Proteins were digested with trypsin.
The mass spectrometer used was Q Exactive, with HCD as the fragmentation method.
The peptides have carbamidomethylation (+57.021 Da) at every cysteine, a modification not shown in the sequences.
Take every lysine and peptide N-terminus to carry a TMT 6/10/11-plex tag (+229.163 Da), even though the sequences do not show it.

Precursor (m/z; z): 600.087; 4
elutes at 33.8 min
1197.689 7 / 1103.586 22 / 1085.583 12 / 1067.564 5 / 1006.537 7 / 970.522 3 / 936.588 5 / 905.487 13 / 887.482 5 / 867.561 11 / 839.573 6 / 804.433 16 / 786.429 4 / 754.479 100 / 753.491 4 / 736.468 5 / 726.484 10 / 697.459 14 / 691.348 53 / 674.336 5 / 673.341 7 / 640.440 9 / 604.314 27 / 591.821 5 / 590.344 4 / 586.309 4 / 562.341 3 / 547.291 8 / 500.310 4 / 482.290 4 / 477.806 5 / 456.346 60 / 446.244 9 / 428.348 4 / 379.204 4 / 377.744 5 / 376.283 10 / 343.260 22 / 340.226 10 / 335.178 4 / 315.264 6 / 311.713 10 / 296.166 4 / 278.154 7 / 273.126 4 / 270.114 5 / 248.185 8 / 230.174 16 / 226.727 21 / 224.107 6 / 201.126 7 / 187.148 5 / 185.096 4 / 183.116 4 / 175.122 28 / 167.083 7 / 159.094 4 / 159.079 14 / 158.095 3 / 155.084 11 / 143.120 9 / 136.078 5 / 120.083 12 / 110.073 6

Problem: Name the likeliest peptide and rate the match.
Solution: LLPSGGISADGPPTTLSGTGVDR (99%)

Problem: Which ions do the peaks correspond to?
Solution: internal GP = 155.084 | y1-NH3 = 158.095 | internal SA = 159.079 | internal PS-H2O = 167.083 | y1 = 175.122 | internal IS-H2O = 183.116 | internal PS = 185.096 | internal IS = 201.126 | whole tag = 230.174 | internal DGP = 270.114 | y2-NH3 = 273.126 | internal PPT-H2O = 278.154 | internal PPT = 296.166 | a1 = 315.264 | b1 = 343.260 | a2 = 428.348 | y4 = 446.244 | b2 = 456.346 | y5 = 547.291 | y6-H2O = 586.309 | y12-H2O 2+ = 591.821 | y6 = 604.314 | b4 = 640.440 | y7-H2O = 673.341 | y7-H2O isotope = 674.336 | y7 = 691.348 | b5 = 697.459 | a6 = 726.484 | b6-H2O = 736.468 | b6 = 754.479 | y8-H2O = 786.429 | y8 = 804.433 | a7 = 839.573 | b7 = 867.561 | y9-H2O = 887.482 | y9 = 905.487 | b8-H2O = 936.588 | y10 = 1006.537 | y11-H2O = 1085.583 | y11 = 1103.586 | b11 = 1197.689

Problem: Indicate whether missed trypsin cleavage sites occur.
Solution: None present.

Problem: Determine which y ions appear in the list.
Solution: y1, y4, y5, y6, y7, y8, y9, y10 and y11.